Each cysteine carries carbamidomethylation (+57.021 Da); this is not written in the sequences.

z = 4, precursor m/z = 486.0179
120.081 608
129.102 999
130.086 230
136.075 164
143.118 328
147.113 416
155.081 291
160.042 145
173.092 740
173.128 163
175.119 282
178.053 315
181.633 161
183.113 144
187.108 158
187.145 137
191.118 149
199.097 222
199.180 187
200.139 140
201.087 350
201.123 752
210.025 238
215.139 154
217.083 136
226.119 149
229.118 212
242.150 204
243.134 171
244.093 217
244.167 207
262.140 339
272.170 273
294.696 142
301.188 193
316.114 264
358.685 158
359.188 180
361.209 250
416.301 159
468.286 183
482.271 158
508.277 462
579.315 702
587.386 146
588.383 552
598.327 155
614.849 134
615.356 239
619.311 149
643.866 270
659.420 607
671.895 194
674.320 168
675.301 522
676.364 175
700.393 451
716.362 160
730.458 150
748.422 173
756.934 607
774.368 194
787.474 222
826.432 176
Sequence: AEDLLNRVDQGAATALRK
Conf.: 0.99
PTMs: none; Molecular formula: C81H141N27O28; Mass error: -0.7 ppm; Share of listed intensity explained: 35%; Bond coverage: 10 of 17; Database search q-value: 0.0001; From protein: Golgin subfamily A member 5 (Golga5, Q9QYE6); Location: 11-28; Protein's organism: Mus musculus; Measured neutral mass: 1940.042 Da
What each peak is:
y1: 147.11
y3: 416.30
y5: 588.38
y5++: 294.70
y6: 659.42
y7: 730.46
y8: 787.47
y13++: 700.39
y14++: 756.93
b2: 201.09
b3: 316.11
y1-H2O: 129.10
y1-NH3: 130.09
y3-NH3++: 200.14
y14-NH3++: 748.42
a2: 173.09

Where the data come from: The sample comes from Mus musculus. Conditions of this sample: material: keratinocytes; genotype: Cre-inducible TurboID-MAP3K1 transgenic. Digested with trypsin. Note that the data were acquired on Orbitrap Eclipse with HCD fragmentation.